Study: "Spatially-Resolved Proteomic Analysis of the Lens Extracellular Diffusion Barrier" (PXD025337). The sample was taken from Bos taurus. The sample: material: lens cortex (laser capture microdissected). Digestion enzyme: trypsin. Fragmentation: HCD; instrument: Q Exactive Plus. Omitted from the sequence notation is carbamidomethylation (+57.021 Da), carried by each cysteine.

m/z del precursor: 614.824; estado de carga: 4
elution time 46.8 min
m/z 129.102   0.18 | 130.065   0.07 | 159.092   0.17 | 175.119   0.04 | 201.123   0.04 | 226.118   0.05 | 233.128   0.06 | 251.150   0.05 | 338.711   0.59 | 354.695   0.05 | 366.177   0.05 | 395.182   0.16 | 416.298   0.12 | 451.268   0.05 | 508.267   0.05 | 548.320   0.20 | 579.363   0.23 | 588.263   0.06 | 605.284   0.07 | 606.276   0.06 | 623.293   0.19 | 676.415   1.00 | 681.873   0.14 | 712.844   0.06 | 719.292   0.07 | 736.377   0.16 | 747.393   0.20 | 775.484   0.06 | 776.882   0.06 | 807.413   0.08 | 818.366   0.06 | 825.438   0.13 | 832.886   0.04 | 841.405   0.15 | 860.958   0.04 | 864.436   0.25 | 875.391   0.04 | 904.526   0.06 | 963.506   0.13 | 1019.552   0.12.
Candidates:
  WAHLDIAGVMTNKDEVPYLRK, probability 0.99
Modifications: none
Calculated mass: 2455.2682 Da
Intensity explained: 83%
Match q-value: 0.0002
Taxon: Bos taurus
Stretches of unproven order: W1-H3, T11-K13, L19-K21
Fragment annotation:
129.102: y1-H2O
159.092: imm(W)
251.150: int HL
338.711: y5++
366.177: int HLD
395.182: b3
416.298: y3
508.267: b4
579.363: y4
605.284: b5-H2O
623.293: b5
676.415: y5
681.873: y11++
736.377: b6
747.393: y12++
775.484: y6
776.882: b14++
807.413: b7
825.438: y14++
832.886: b15-NH3++
841.405: b15++
860.958: y15++
864.436: b8
904.526: y7
963.506: b9
1019.552: y8